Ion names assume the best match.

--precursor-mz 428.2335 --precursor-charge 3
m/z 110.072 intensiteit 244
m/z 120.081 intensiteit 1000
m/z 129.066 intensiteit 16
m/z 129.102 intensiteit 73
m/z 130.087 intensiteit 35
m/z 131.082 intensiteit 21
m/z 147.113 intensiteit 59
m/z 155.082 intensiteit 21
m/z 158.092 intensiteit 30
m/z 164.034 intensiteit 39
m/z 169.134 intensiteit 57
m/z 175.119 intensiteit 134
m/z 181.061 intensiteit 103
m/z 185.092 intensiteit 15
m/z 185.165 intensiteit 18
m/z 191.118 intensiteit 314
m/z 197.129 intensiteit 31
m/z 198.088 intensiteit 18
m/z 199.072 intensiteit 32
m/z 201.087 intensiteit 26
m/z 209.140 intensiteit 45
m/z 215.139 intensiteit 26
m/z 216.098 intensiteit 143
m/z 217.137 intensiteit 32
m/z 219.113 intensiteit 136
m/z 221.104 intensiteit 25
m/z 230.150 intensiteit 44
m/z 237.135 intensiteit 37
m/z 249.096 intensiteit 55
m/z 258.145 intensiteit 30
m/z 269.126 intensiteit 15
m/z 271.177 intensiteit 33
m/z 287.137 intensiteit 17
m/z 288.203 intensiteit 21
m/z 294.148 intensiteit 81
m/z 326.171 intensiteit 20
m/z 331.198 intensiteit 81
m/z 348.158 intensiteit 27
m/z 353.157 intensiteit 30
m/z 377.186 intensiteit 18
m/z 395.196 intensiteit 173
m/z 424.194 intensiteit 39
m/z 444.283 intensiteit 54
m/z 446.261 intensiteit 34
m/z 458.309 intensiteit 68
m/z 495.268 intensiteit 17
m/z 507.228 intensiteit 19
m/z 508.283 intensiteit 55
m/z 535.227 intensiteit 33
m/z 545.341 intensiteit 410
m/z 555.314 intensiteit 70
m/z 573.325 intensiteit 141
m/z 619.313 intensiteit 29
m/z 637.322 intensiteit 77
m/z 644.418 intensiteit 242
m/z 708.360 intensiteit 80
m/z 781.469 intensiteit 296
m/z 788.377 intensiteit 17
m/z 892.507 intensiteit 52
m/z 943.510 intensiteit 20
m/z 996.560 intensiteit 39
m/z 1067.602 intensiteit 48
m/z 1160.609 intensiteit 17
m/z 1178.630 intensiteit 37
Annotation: y5 at 545.341, y7 at 781.469, imm. H at 110.072, b2 at 216.098, y1 at 175.119, y4 at 458.309, y8-NH3 at 892.507, y10 at 1067.602, int(ASQH) at 424.194, y9 at 996.560, y11-NH3 at 1178.630, y8-H2O^2+ at 446.261, y2-NH3 at 271.177, b2-NH3 at 199.072, y1-NH3 at 158.092, int(SGL) at 258.145, int(SQH) at 353.157, y2 at 288.203, b2-H2O at 198.088, b3 at 287.137, b3-H2O at 269.126
First choice: SQASQHVSGLLR [99%]
Formula: C53H91N19O18
Theoretical neutral mass: 1281.6789 Da
Matched intensity: 34%
Precursor neutral mass: 1281.679 Da

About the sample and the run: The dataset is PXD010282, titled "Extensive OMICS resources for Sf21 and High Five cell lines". The study covers Spodoptera frugiperda and Trichoplusia ni. Sample details: strain: Sf21; material: cells; extract: tryptic peptides, high pH reversed-phase prefractionated; method: MaxQuant Andromeda peak list, HCD FTMS. Peptides were produced with trypsin as the protease. Fragments with a clear isotope pattern were recalculated as singly charged ions.